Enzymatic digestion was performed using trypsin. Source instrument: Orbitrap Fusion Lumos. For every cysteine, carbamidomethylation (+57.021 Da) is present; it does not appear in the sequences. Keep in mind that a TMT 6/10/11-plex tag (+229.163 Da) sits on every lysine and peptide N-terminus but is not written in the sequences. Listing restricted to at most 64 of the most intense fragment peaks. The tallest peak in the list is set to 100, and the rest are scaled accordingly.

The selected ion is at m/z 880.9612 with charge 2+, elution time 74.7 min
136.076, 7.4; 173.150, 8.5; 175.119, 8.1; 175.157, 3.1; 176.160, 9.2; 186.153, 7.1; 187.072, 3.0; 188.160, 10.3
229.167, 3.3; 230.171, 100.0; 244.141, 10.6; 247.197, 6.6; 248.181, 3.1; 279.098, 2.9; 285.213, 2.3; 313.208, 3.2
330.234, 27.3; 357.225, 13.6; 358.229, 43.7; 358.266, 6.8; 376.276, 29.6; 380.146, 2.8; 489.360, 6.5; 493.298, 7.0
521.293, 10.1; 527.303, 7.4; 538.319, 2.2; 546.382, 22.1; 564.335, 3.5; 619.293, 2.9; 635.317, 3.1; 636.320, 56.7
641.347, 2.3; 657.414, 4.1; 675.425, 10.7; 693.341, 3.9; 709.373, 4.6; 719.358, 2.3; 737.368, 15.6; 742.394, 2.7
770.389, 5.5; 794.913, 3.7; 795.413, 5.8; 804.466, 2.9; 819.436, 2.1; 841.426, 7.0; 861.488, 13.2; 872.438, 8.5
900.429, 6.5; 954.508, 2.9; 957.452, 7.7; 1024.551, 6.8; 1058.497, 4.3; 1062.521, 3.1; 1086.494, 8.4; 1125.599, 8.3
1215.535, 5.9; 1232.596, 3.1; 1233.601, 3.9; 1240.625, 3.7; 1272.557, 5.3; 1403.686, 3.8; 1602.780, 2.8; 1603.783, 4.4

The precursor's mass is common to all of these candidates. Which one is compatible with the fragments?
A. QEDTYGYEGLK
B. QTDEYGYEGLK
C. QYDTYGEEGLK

QYDTYGEEGLK (C).

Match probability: 99%
Matched peaks: 376.28 (y1); 489.36 (y2); 546.38 (y3); 675.43 (y4); 804.47 (y5); 861.49 (y6); 1024.55 (y7); 1125.60 (y8); 1240.63 (y9); 1403.69 (y10); 358.23 (b1); 521.29 (b2); 636.32 (b3); 737.37 (b4); 900.43 (b5); 957.45 (b6); 1086.49 (b7); 1215.54 (b8); 1272.56 (b9); 358.27 (y1-H2O); 657.41 (y4-H2O); 693.34 (y10-H2O++); 619.29 (b3-NH3); 719.36 (b4-H2O); 330.23 (a1); 493.30 (a2); 709.37 (a4); 1058.50 (a7); 872.44 (p-NH3++); 187.07 (internal GE); 279.10 (internal YD); 380.15 (internal YDT); 136.08 (immonium Y); 230.17 (whole tag)